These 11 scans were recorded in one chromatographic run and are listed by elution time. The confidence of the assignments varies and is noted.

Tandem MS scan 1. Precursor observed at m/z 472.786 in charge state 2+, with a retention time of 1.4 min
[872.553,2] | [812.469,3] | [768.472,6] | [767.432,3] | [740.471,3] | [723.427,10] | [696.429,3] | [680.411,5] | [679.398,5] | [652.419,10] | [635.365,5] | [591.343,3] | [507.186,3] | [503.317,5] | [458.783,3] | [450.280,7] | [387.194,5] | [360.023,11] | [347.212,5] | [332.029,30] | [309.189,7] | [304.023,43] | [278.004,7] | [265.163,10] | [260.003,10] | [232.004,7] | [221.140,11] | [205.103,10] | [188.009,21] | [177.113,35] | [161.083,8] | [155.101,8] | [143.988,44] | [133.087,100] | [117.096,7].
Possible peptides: unknown

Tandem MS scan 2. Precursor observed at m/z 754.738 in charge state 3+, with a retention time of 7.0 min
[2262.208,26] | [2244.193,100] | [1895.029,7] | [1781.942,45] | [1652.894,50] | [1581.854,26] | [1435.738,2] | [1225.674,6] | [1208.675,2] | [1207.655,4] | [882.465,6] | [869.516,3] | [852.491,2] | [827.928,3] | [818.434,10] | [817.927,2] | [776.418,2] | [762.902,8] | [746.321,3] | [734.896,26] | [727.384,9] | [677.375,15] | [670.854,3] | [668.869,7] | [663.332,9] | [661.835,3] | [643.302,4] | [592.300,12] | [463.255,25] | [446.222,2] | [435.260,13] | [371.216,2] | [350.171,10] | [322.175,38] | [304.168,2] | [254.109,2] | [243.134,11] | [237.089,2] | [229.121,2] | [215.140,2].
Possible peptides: not identified

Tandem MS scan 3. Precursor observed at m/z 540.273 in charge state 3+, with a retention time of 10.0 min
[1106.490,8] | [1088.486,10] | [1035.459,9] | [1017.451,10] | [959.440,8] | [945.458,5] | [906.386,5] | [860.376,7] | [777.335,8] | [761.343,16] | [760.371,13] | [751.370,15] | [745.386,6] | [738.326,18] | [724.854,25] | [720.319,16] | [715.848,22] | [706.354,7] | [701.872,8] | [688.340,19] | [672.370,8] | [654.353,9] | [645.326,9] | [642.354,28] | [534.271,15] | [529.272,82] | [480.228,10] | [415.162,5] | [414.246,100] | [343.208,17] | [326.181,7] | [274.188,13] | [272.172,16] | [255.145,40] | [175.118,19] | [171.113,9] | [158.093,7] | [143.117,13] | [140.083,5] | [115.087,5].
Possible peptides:
- TDLAAAVGADLSVMER (prob. 0.65)
Fragment matches:
| m/z | ion |
|---|---|
| 175.118 | y1 |
| 534.271 | y4 |
| 645.326 | y13 2+ |
| 701.872 | y14 2+ |
| 642.354 | b7 |
| 158.093 | y1-NH3 |
| 480.228 | y9-H2O 2+ |

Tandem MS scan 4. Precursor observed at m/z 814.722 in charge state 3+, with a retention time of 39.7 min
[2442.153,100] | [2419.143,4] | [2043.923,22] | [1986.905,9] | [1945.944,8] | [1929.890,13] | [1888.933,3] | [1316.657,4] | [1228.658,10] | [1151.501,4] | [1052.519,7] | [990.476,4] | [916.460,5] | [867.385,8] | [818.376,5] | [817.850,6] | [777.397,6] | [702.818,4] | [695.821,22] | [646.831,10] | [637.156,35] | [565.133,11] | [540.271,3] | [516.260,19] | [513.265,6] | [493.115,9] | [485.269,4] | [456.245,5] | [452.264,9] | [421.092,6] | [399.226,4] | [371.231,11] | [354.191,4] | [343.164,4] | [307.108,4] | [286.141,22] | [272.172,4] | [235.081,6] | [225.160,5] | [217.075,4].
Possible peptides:
- LGDLGGPVVEDPAAPNSRT[Phospho]PM[Oxidation]PR (prob. 0.60)
- LGDLGGPVVEDPAAPNS[Phospho]RTPM[Oxidation]PR (prob. 0.30)
Fragment matches (top candidate):
| m/z | ion |
|---|---|
| 272.172 | y2 |
| 516.260 | y4 |
| 1151.501 | y9 |
| 695.821 | y12 2+ |
| 817.850 | y14 2+ |
| 867.385 | y15 2+ |
| 1929.890 | y17 |
| 1986.905 | y18 |
| 2043.923 | y19 |
| 286.141 | b3 |
| 399.226 | b4 |
| 456.245 | b5 |
| 513.265 | b6 |
| 1052.519 | b11 |
| 452.264 | y4-CH4SO |
| 646.831 | y12-H3PO4 2+ |
| 916.460 | y17-H3PO4 2+ |
| 1888.933 | y18-H3PO4 |
| 1945.944 | y19-H3PO4 |
| 371.231 | a4 |
| 485.269 | a6 |
| 2442.153 | precursor |
| 343.164 | int. GDLG |

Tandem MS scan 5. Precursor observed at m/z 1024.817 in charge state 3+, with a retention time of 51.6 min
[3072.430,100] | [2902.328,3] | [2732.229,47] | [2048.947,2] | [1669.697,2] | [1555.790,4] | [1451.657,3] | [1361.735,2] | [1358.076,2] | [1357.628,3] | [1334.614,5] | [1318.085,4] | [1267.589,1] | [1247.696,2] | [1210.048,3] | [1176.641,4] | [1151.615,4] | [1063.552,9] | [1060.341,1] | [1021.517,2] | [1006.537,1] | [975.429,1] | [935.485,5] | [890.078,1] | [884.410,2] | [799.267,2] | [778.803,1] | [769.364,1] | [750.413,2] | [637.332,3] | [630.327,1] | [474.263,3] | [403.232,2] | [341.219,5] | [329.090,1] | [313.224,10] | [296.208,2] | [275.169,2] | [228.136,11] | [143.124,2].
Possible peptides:
- AVGLPTDDDM[Oxidation]GNSEVGHNALGAGQIYAQGAK (prob. 0.99)
Formula: C128H202N38O48S
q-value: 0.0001
Residues the ladder does not order: A1-V2, G11-V15, G16-H17, G23-Q24, G29-K31
Fragment matches:
| m/z | ion |
|---|---|
| 275.169 | y3 |
| 403.232 | y4 |
| 474.263 | y5 |
| 637.332 | y6 |
| 750.413 | y7 |
| 935.485 | y9 |
| 1006.537 | y10 |
| 1063.552 | y11 |
| 1176.641 | y12 |
| 1247.696 | y13 |
| 1361.735 | y14 |
| 1555.790 | y16 |
| 1021.517 | y21 2+ |
| 1210.048 | y24 2+ |
| 1267.589 | y25 2+ |
| 1318.085 | y26 2+ |
| 2732.229 | y27 |
| 2902.328 | y29 |
| 1451.657 | y29 2+ |
| 228.136 | b3 |
| 341.219 | b4 |
| 769.364 | b8 |
| 884.410 | b9 |
| 1357.628 | y27-H2O 2+ |
| 1358.076 | y27-NH3 2+ |
| 313.224 | a4 |
| 3072.430 | precursor |

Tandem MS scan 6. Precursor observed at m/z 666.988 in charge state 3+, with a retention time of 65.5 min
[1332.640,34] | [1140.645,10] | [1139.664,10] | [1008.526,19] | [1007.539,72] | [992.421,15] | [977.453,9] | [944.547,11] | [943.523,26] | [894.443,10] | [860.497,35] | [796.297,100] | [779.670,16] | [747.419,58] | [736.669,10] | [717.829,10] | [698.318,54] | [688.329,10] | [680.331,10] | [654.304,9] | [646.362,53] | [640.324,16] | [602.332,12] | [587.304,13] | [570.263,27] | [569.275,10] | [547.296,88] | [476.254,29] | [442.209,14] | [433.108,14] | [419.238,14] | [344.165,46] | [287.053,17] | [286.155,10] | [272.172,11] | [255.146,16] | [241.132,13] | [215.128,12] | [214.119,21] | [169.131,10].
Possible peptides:
- RES[Phospho]SQQPVM[Oxidation]LTVAGFPR (prob. 0.50)
- RESS[Phospho]QQPVM[Oxidation]LTVAGFPR (prob. 0.45)
Fragment matches (top candidate):
| m/z | ion |
|---|---|
| 272.172 | y2 |
| 419.238 | y3 |
| 476.254 | y4 |
| 547.296 | y5 |
| 646.362 | y6 |
| 747.419 | y7 |
| 860.497 | y8 |
| 1007.539 | y9 |
| 602.332 | y11 2+ |
| 286.155 | b2 |
| 796.297 | b6 |
| 992.421 | b8 |
| 255.146 | y2-NH3 |
| 1139.664 | y11-CH4SO |
| 442.209 | b4-H3PO4 |
| 570.263 | b5-H3PO4 |
| 698.318 | b6-H3PO4 |
| 894.443 | b8-H3PO4 |
| 717.829 | b12-H2O 2+ |
| 344.165 | int. PVM[Oxidation] |

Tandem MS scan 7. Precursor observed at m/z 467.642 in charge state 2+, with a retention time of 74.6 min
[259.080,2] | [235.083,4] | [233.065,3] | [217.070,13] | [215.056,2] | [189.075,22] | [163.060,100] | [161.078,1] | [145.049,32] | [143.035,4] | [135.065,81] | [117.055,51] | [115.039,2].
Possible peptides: not identified

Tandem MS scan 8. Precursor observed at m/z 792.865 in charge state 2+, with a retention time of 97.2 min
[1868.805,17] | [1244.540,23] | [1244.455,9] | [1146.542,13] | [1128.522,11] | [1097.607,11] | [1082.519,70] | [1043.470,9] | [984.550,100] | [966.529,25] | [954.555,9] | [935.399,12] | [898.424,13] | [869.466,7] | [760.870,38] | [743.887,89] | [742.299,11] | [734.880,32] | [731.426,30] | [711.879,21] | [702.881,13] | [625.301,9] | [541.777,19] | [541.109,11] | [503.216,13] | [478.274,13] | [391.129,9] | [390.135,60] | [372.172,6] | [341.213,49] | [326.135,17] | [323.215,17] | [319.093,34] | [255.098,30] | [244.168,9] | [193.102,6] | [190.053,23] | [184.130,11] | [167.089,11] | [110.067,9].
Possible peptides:
- [Acetyl]-M[Oxidation]EALPSS[Phospho]PRHPPK (prob. 0.98)
Formula: C65H106N19O23PS
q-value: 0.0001
Residues the ladder does not order: P5-S6, P8-R9, P12-K13
Fragment matches:
| m/z | ion |
|---|---|
| 244.168 | y2 |
| 341.213 | y3 |
| 478.274 | y4 |
| 731.426 | y6 |
| 898.424 | y7 |
| 1082.519 | y9 |
| 190.053 | b1 |
| 319.093 | b2 |
| 390.135 | b3 |
| 503.216 | b4 |
| 984.550 | y9-H3PO4 |
| 1097.607 | y10-H3PO4 |
| 625.301 | y11-NH3 2+ |
| 255.098 | b2-CH4SO |
| 326.135 | b3-CH4SO |
| 1146.542 | b10-H3PO4 |
| 743.887 | precursor-H3PO4 2+ |
| 742.299 | int. PSS[Phospho]PRH |

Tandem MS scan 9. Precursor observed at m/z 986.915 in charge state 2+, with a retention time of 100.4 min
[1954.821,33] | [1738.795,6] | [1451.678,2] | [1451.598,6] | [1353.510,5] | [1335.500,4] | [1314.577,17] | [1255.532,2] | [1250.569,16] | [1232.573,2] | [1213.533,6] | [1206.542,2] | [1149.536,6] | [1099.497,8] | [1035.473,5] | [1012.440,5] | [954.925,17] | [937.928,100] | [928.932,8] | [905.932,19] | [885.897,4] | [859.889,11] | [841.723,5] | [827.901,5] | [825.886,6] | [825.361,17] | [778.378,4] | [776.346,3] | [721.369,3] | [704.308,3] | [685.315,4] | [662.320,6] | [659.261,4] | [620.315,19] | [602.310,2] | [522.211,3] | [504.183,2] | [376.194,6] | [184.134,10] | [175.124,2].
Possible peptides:
- VGS[Phospho]PTHTNSSM[Oxidation]GTPFSNR (prob. 0.98)
Formula: C77H122N25O32PS
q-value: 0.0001
Residues the ladder does not order: V1-S3, P4-H6, S10-M11, P14-F15, S16-R18
Fragment matches:
| m/z | ion |
|---|---|
| 376.194 | y3 |
| 620.315 | y5 |
| 721.369 | y6 |
| 778.378 | y7 |
| 1012.440 | y9 |
| 1099.497 | y10 |
| 1213.533 | y11 |
| 1314.577 | y12 |
| 825.361 | y15 2+ |
| 659.261 | b6 |
| 1353.510 | b13 |
| 602.310 | y5-H2O |
| 1149.536 | y11-CH4SO |
| 1250.569 | y12-CH4SO |
| 859.889 | y16-H3PO4 2+ |
| 504.183 | b5-H2O |
| 662.320 | b7-H3PO4 |
| 1255.532 | b13-H3PO4 |
| 1335.500 | b13-H2O |
| 937.928 | precursor-H3PO4 2+ |

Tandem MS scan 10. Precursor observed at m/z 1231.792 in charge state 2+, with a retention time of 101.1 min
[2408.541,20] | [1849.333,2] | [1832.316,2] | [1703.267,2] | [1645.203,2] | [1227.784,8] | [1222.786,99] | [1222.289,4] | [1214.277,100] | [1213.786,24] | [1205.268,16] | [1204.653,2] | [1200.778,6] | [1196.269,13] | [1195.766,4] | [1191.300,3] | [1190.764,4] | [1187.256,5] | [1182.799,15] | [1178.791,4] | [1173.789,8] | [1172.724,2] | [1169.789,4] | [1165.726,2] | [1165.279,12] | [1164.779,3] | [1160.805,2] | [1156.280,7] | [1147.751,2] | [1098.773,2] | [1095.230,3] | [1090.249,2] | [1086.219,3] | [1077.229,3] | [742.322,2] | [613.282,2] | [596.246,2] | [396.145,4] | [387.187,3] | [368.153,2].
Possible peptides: none found

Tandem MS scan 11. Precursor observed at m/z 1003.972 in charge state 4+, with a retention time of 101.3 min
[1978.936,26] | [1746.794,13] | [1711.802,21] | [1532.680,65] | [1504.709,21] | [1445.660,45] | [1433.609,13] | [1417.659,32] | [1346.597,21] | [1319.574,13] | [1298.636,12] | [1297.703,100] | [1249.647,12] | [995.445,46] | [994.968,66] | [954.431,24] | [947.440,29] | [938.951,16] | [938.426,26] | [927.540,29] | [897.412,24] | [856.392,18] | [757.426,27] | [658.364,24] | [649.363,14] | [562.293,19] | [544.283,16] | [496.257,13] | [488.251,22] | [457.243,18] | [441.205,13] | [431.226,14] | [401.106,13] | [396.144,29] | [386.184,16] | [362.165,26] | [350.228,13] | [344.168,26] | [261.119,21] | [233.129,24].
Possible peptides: not identified

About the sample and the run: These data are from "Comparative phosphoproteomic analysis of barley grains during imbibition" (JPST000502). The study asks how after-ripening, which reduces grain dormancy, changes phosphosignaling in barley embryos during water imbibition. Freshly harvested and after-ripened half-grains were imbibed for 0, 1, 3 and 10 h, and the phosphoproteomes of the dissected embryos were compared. Recorded for this sample: organism: Hordeum vulgare; strain: Golden Promise; material: embryo; extract: phosphopeptide enrichment (HAMMOC, titania). The proteins had been digested by trypsin. Instrument: TripleTOF 5600.